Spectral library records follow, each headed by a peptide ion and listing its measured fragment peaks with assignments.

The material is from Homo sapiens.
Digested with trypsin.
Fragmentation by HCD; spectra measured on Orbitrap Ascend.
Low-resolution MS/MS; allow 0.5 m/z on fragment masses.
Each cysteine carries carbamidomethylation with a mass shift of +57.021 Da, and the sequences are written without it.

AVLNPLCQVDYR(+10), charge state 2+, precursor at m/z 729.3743
peak_mz: 141.1; I: 2
peak_mz: 143.1; I: 21; label: a2
peak_mz: 155.0; I: 3
peak_mz: 171.1; I: 13; label: b2
peak_mz: 173.1; I: 2
peak_mz: 183.1; I: 10
peak_mz: 185.1; I: 6; label: y1
peak_mz: 200.2; I: 2
peak_mz: 211.1; I: 5
peak_mz: 212.1; I: 3
peak_mz: 213.0; I: 2
peak_mz: 223.1; I: 2
peak_mz: 228.1; I: 10
peak_mz: 239.1; I: 4
peak_mz: 240.1; I: 3
peak_mz: 266.2; I: 3; label: b3-H2O
peak_mz: 284.1; I: 8; label: b3
peak_mz: 285.1; I: 2
peak_mz: 289.2; I: 2
peak_mz: 308.1; I: 4
peak_mz: 325.2; I: 3
peak_mz: 327.1; I: 2
peak_mz: 347.1; I: 3
peak_mz: 348.2; I: 41; label: y2
peak_mz: 353.2; I: 6
peak_mz: 355.2; I: 3
peak_mz: 371.2; I: 5
peak_mz: 388.1; I: 2
peak_mz: 398.2; I: 5; label: b4
peak_mz: 463.2; I: 7; label: y3
peak_mz: 478.3; I: 2; label: b5-NH3
peak_mz: 482.2; I: 2
peak_mz: 485.2; I: 2
peak_mz: 499.3; I: 3
peak_mz: 503.3; I: 2
peak_mz: 530.7; I: 28; label: y8 2+
peak_mz: 544.4; I: 3; label: y4-H2O
peak_mz: 562.3; I: 5; label: y4
peak_mz: 570.6; I: 5
peak_mz: 579.3; I: 2
peak_mz: 580.5; I: 3
peak_mz: 587.8; I: 4; label: y9 2+
peak_mz: 598.4; I: 3
peak_mz: 622.7; I: 3
peak_mz: 649.6; I: 2
peak_mz: 666.3; I: 3
peak_mz: 676.4; I: 3
peak_mz: 690.4; I: 13; label: y5
peak_mz: 713.4; I: 7
peak_mz: 832.5; I: 2; label: y6-H2O
peak_mz: 850.4; I: 34; label: y6
peak_mz: 894.5; I: 2
peak_mz: 951.5; I: 2
peak_mz: 956.5; I: 2
peak_mz: 963.5; I: 13; label: y7
peak_mz: 1042.6; I: 2; label: y8-H2O
peak_mz: 1059.6; I: 2
peak_mz: 1060.6; I: 100; label: y8
peak_mz: 1061.7; I: 4; label: y8 isotope
peak_mz: 1157.6; I: 2; label: y9-NH3
peak_mz: 1174.6; I: 26; label: y9
peak_mz: 1185.6; I: 5
peak_mz: 1287.6; I: 12; label: y10
peak_mz: 1298.6; I: 4
Confidence: secure